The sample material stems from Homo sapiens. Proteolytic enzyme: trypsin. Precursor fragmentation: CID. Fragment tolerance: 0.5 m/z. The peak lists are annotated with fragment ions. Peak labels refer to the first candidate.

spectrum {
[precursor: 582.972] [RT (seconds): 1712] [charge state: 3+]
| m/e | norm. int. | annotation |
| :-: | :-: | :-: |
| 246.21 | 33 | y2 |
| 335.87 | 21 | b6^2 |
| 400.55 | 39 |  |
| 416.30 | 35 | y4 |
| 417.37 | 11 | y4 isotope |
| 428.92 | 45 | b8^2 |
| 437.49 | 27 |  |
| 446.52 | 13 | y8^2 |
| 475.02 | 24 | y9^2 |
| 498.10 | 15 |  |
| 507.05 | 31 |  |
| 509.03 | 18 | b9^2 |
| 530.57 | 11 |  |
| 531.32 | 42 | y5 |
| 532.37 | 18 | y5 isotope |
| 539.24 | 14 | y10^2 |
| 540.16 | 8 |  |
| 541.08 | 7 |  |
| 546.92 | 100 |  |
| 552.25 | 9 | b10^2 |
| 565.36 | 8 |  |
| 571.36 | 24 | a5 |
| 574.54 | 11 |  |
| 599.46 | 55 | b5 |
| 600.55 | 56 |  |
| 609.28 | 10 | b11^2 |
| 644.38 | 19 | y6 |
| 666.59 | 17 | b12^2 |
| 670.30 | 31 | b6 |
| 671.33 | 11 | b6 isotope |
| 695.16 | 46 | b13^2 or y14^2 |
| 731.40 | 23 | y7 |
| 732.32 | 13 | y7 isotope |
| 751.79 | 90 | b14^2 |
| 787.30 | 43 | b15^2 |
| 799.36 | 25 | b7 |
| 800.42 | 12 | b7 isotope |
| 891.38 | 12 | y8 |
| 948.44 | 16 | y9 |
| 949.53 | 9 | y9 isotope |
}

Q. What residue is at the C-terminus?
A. It is arginine (R).

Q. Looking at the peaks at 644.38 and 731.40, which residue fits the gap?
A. The separation is 87.02, consistent with serine (S) at residue mass 87.03.

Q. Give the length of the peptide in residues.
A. Peptide length = 16 residues.

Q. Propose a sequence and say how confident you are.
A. [TMT6plex]-GALGAAEGC[Carbamidomethyl]SLDGLAR
Estimated confidence: secure

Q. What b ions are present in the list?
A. b5, b6, b7, b8, b9, b10, b11, b12, b14 and b15.

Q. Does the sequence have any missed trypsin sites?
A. Zero missed sites.